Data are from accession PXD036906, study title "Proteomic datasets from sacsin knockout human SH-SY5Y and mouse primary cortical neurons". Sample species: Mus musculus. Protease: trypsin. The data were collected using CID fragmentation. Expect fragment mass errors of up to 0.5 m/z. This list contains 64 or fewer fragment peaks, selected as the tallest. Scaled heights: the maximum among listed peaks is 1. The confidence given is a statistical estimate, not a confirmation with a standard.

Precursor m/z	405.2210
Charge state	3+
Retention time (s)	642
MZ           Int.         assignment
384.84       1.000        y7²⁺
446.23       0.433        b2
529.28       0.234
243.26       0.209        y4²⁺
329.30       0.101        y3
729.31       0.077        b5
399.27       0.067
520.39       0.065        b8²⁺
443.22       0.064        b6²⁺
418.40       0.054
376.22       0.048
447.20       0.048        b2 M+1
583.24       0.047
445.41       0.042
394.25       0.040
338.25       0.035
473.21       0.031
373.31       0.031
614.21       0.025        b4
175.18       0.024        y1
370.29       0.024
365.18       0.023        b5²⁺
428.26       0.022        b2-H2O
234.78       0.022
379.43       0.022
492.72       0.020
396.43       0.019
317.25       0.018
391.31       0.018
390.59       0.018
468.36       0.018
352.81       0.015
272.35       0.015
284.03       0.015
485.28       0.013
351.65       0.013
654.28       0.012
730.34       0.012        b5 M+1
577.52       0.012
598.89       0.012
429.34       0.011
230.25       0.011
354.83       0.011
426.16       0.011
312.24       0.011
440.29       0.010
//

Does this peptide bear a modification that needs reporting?
Yep: a TMT 6/10/11-plex tag on the N-terminus.

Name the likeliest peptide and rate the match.
[TMT6plex]-SEPADRPGR, near certain, 99%

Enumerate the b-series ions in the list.
b2, b4, b5, b6 and b8.

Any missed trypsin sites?
No site was missed.